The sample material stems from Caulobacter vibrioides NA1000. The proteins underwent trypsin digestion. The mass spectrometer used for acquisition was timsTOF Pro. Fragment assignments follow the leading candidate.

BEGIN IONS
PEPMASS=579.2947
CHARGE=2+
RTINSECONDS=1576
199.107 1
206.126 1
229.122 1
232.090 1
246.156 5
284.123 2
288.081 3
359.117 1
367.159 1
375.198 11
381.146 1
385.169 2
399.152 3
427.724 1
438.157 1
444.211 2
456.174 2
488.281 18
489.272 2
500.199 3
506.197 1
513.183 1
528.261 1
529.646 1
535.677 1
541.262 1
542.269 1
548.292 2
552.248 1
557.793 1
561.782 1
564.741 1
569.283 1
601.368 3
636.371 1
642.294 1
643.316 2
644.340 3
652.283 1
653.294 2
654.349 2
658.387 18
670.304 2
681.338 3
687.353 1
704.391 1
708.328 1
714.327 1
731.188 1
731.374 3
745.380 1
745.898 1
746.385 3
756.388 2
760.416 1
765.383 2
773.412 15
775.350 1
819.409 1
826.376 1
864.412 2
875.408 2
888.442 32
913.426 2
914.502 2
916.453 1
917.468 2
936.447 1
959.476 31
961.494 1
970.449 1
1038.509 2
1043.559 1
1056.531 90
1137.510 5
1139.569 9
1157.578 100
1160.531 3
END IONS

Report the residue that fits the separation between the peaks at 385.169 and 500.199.
Taking the difference yields 115.030, in agreement with aspartate (D), residue mass 115.027.

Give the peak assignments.
199.11 [b(2)]; 246.16 [y(2)]; 284.12 [PAD internal]; 288.08 [DDG internal]; 359.12 [ADDG internal]; 367.16 [b(4)-H2O]; 375.20 [y(3)]; 385.17 [b(4)]; 399.15 [PADD internal]; 456.17 [PADDG internal]; 488.28 [y(4)]; 500.20 [b(5)]; 601.37 [y(5)]; 658.39 [y(6)]; 670.30 [b(7)]; 756.39 [y(7)-NH3]; 765.38 [b(8)-H2O]; 773.41 [y(7)]; 888.44 [y(8)]; 959.48 [y(9)]; 1056.53 [y(10)]; 1157.58 [precursor]

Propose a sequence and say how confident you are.
* TPADDGLIEAR | 99%

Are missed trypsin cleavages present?
Missed sites: 0.

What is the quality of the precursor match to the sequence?
+2.1 ppm, based on a calculated m/z of 579.2935.